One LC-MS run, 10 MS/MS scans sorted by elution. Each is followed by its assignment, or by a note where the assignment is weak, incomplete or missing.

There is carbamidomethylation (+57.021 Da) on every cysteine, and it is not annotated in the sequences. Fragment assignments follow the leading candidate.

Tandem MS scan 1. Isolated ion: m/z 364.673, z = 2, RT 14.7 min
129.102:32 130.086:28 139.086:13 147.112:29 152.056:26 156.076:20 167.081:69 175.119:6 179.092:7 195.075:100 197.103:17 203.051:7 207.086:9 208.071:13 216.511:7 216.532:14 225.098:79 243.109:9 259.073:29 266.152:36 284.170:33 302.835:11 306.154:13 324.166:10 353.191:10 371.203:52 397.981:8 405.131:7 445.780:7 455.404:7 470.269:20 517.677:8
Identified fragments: none
Matches: unassigned
Neutral mass: 727.331 Da

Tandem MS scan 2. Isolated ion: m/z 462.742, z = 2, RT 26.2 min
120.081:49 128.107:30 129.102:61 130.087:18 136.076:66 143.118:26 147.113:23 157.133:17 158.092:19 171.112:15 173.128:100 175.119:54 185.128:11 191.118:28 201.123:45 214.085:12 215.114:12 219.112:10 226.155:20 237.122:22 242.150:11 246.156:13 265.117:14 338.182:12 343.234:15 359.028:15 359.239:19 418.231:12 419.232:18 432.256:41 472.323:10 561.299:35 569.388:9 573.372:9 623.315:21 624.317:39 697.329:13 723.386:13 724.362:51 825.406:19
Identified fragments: none
Matches: unknown
Neutral mass: 923.469 Da

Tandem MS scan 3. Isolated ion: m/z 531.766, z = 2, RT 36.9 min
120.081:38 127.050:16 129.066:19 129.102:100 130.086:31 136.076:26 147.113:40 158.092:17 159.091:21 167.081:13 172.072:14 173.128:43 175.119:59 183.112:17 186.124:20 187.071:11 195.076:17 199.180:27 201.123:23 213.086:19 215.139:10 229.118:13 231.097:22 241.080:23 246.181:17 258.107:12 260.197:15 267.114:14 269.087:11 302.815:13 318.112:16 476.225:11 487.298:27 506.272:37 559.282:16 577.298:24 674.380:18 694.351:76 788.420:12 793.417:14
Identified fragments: 129.10 is y1-18, 147.11 is y1, 130.09 is y1-17, 577.30 is y5, 559.28 is y5-18, 260.20 is y2, 172.07 is b2, 269.09 is b3-17
Matches: {"NGNSLGEMIK": 0.85, "anything else": 0.15}
Modified residues: none | Calculated monoisotopic mass: 1061.5175 Da | Neutral mass: 1061.517 Da

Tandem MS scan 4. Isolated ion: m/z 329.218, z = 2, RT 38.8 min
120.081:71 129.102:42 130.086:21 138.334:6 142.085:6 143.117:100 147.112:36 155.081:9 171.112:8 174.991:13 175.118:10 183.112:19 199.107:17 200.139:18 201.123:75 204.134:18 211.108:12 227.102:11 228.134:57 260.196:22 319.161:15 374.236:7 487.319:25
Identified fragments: none
Matches: no reliable match
Neutral mass: 656.421 Da

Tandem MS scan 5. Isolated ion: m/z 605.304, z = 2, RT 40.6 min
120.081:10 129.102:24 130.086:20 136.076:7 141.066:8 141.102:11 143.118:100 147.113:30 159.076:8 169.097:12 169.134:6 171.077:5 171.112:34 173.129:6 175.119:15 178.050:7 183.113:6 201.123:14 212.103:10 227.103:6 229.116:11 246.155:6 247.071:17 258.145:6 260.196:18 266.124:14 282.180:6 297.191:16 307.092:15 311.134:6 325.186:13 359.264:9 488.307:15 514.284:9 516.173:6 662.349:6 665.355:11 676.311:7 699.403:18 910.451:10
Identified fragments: none
Matches: not identified
Neutral mass: 1208.593 Da

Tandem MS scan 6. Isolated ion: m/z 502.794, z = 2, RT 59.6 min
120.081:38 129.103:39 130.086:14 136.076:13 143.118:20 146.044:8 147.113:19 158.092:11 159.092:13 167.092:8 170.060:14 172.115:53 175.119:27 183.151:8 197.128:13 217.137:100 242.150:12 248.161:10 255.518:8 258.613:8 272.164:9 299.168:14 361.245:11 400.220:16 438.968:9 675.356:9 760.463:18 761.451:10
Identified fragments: none
Matches: no peptide assigned
Neutral mass: 1003.573 Da

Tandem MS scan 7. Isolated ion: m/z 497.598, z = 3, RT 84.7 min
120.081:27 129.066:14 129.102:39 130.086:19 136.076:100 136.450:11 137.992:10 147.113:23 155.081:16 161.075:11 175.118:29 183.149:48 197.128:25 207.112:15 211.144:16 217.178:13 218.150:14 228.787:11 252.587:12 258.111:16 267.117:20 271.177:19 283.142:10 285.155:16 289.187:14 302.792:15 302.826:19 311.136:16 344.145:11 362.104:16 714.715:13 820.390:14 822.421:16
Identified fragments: none
Matches: unassigned
Neutral mass: 1489.772 Da

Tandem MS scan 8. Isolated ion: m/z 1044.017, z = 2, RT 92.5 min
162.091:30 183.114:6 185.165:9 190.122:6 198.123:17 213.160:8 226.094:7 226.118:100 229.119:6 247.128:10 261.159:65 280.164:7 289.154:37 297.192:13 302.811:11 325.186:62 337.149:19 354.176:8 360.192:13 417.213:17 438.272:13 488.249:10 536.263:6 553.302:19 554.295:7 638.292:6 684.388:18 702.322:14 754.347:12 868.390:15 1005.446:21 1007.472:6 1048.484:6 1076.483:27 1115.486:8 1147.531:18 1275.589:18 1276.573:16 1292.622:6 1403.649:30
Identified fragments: none
Matches: unidentified
Neutral mass: 2086.019 Da

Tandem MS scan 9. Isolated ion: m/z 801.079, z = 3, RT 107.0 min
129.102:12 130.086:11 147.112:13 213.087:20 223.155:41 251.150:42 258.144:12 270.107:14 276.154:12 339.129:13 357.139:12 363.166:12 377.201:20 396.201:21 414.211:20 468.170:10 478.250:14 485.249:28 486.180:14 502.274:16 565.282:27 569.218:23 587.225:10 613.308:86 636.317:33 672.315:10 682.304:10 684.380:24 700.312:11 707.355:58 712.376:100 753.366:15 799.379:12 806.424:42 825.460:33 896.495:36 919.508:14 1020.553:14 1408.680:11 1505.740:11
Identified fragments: none
Matches: no confident match
Neutral mass: 2400.215 Da

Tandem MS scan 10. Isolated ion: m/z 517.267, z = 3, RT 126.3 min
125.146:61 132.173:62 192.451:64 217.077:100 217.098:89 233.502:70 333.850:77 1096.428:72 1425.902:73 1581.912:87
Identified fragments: none
Matches: not identified
Neutral mass: 1548.779 Da

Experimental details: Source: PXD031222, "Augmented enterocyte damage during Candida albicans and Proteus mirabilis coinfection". The study covers Candida albicans and Proteus mirabilis HI4320. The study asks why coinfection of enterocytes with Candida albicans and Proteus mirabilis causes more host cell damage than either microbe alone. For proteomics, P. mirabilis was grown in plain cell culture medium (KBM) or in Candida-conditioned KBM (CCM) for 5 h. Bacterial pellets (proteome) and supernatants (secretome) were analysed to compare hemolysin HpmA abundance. The sample: strain: HI4320; medium: KBM cell culture medium; treatment: none (unconditioned medium); time: 5 h. Protease used: trypsin. MS used: Q Exactive HF.